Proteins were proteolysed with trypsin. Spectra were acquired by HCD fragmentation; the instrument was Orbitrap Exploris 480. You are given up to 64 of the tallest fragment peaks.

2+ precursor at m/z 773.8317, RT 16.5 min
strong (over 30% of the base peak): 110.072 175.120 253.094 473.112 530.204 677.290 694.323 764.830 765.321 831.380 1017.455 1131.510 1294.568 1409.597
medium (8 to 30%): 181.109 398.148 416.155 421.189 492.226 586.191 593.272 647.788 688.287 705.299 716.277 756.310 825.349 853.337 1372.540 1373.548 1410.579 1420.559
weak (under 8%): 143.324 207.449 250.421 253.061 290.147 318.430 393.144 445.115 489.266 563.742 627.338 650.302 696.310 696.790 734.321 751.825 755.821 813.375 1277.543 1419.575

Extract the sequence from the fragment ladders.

The precursor ion at m/z 773.8317 carries charge 2+, so its neutral mass is 1545.649 Da.

Stepping through the y ions from the C-terminus, beginning from water plus a proton (19.018):
y1 175.120: +156.102 = R
y2 290.147: +115.027 = D
y3 421.189: +131.042 = M
y4 492.226: +71.037 = A
y5 593.272: +101.046 = T
y6 694.323: +101.051 = T
y7 831.380: +137.057 = H
y8 1017.455: +186.075 = W
y9 1131.510: +114.055 = N
y10 1294.568: +163.058 = Y
y11 1409.597: +115.029 = D
Last y ion to whole peptide (MH+): 137.06 = H

The b-ion series, read from the N-terminus, with a start of 1.007 (one proton):
b2 253.094: +252.087 = a gap (could be D + H, in either order)
b3 416.155: +163.061 = Y
b4 530.204: +114.049 = N
b5 716.277: +186.073 = W
b6 853.337: +137.060 = H
b? 1372.540: +519.203 = residues left unassigned
Interval from the last b ion to the full peptide (MH+ less H2O): 156.11 = R

The peptide assignment is HDYNWHTTAMDR, for which the calculated mass is 1545.642 Da.

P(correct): 0.99
Identified fragments: y1+ 175.120, y2+ 290.147, y3+ 421.189, y4+ 492.226, y5+ 593.272, y6+ 694.323, y7+ 831.380, y8+ 1017.455, y9+ 1131.510, y10+ 1294.568, y10++ 647.788, y11+ 1409.597, y11++ 705.299, b2+ 253.094, b3+ 416.155, b4+ 530.204, b5+ 716.277, b6+ 853.337, b9++ 563.742, b11+ 1372.540, y6-NH3+ 677.290, y7-H2O+ 813.375, y10-NH3+ 1277.543, y11-NH3++ 696.790, b3-H2O+ 398.148, a5+ 688.287, a6+ 825.349, prec-H2O++ 764.830, prec-NH3++ 765.321, int DYN 393.144, immonium H 110.072, b11+ M+1 1373.548